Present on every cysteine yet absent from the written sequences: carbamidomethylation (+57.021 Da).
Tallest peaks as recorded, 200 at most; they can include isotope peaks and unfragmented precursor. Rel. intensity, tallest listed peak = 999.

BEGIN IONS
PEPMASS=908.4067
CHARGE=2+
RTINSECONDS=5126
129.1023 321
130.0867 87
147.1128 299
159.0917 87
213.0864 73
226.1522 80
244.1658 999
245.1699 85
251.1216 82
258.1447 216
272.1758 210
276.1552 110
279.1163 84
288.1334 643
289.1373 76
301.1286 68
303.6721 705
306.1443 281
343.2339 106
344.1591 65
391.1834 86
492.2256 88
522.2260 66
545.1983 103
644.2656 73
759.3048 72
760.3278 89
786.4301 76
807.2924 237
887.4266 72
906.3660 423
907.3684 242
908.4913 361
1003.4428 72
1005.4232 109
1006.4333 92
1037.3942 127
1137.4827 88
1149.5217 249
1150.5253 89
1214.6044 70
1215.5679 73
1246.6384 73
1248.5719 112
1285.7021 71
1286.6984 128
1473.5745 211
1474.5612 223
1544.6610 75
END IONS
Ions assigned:
147.1128 → y1 +K
244.1658 → y2 +P
343.2339 → y3 +V
887.4266 → y7
1149.5217 → y9 +FD
306.1443 → b3 +GTF
1473.5745 → b12
129.1023 → y1-H2O
130.0867 → y1-NH3
288.1334 → b3-H2O
251.1216 → internal FM-CO
279.1163 → internal FM
301.1286 → internal HY
545.1983 → internal DHYE
245.1699 → y2 13C
289.1373 → b3-H2O 13C
1150.5253 → y9 13C
Top candidate: GTFMMVFDHYEDVPK
Match probability: 99%
Runners-up: nothing close
Modifications: none
Elemental formula: C83H118N18O24S2
Calculated mass: 1814.8008 Da
Mass error: -1.1 ppm
Explained intensity: 45%
Bonds covered: 6 of 14
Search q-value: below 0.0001
Measured neutral mass: 1814.799 Da
Order taken from the database: G1-F3, M4-V6, F7-D8, H9-D12

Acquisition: The sample analysed here came from Streptococcus mutans serotype C. Sample conditions: material: cytoplasmic membrane; medium: Terleckyj defined medium; genotype: wild type. The protease used was trypsin. Mass spectrometer: Q Exactive HF.